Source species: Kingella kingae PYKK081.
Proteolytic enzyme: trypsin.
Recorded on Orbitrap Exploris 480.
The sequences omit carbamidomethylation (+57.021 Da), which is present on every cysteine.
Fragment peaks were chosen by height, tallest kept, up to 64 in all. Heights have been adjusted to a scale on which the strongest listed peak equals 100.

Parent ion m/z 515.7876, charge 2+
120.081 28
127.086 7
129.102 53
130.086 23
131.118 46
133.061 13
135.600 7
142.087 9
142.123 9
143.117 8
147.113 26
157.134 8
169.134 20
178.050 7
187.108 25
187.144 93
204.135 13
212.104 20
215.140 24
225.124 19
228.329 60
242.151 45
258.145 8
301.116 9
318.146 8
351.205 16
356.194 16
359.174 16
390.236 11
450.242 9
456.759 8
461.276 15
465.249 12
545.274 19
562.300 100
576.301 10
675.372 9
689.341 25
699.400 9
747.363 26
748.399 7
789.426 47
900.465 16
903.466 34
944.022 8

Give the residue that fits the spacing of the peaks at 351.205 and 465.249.
The gap is 114.044, which matches asparagine (N), residue mass 114.043.

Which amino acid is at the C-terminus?
It is lysine (K).

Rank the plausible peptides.
LQNLPNFGK
Match probability: 0.99

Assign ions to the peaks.
y1: 147.113
y2: 204.135
y3: 351.205
y4: 465.249
y5: 562.300
y7: 789.426
b2: 242.151
b3: 356.194
y1-H2O: 129.102
y1-NH3: 130.086
y2-NH3: 187.108
y5-NH3: 545.274
y8-NH3: 900.465
b2-NH3: 225.124
internal-PN: 212.104
internal-PNF: 359.174
immonium F: 120.081

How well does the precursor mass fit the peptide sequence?
Calculated m/z 515.7876 implies an error of -0.1 ppm.